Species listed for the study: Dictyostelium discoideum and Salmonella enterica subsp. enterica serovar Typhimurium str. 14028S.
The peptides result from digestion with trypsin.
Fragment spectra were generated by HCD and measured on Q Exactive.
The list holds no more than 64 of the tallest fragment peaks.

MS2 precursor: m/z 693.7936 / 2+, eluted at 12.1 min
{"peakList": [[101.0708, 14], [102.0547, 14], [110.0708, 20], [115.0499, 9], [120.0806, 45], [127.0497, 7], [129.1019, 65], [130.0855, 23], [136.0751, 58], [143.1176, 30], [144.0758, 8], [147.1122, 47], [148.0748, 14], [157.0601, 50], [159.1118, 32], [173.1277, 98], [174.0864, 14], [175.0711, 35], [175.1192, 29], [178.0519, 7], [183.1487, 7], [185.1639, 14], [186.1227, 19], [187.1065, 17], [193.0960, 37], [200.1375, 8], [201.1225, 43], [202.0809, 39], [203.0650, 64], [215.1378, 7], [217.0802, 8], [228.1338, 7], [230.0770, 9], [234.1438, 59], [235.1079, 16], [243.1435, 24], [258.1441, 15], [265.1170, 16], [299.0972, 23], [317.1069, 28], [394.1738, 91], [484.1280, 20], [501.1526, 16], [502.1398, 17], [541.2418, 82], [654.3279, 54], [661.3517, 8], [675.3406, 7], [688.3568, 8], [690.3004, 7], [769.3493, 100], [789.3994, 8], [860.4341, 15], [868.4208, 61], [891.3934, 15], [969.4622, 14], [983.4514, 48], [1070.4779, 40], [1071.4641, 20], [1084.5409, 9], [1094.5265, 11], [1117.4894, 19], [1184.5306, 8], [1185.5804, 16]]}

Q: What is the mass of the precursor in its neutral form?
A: 1385.573 Da, obtained as 2 × (m/z − 1.00728).

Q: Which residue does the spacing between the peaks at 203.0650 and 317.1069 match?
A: The spacing of 114.0419 matches asparagine (N), whose residue mass is 114.0429.

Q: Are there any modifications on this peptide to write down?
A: Yes. What should be reported: carbamidomethylation on C10.

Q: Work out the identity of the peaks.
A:
y1 147.11
y2 234.14
y3 394.17
y4 541.24
y5 654.33
y6 769.35
y7 868.42
y8 983.45
y9 1070.48
y10 1184.53
b2 203.07
b3 317.11
y1-H2O 129.10
y1-NH3 130.09
b3-H2O 299.10
b5-H2O 501.15
b5-NH3 502.14
a2 175.07
internal NS-CO 174.09
internal NS 202.08
internal DN 230.08
imm. F 120.08

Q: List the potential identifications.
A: SDNSDVDLFC[Carbamidomethyl]SK
Match probability: 0.99
Also possible: none close

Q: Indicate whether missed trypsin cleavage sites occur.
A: There are none.